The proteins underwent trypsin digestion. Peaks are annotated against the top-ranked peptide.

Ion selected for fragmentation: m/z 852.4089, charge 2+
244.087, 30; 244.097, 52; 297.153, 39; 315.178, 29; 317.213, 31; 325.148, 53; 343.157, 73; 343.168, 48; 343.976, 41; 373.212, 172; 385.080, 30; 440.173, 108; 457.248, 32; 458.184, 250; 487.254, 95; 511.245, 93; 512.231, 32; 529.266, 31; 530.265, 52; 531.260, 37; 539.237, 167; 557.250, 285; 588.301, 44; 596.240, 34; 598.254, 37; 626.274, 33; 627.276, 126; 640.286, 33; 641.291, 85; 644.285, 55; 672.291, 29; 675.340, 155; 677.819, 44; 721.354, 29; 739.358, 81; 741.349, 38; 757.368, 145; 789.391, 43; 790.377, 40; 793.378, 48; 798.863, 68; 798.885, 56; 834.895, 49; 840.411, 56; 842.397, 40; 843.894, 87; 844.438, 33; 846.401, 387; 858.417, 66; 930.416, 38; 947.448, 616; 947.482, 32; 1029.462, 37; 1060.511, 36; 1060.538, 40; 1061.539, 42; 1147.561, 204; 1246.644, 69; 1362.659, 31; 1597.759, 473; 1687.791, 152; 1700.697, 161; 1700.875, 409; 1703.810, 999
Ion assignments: y3 (373.212); y4 (487.254); y5 (588.301); y6 (675.340); y7 (789.391); y8 (846.401); y9 (947.448); y10 (1060.538); y11 (1147.561); y12 (1246.644); b2 (244.097); b3 (343.157); b4 (458.184); b5 (557.250); b6 (644.285); b7 (757.368); b8 (858.417); b10 (1029.462); y9-NH3 (930.416); b3-H2O (325.148); b4-H2O (440.173); b5-H2O (539.237); b6-H2O (626.274); b7-H2O (739.358); b8-H2O (840.411); precursor-NH3²⁺ (843.894); precursor (1703.810); y10 isotope (1061.539)
Call: [+57.0215]-EGVDVSITGNSTNPTR
Estimated probability: 55%
Could also be: E[+57.0215]GVDVSITGNSTNPTR (10%)
Measured neutral mass: 1702.803 Da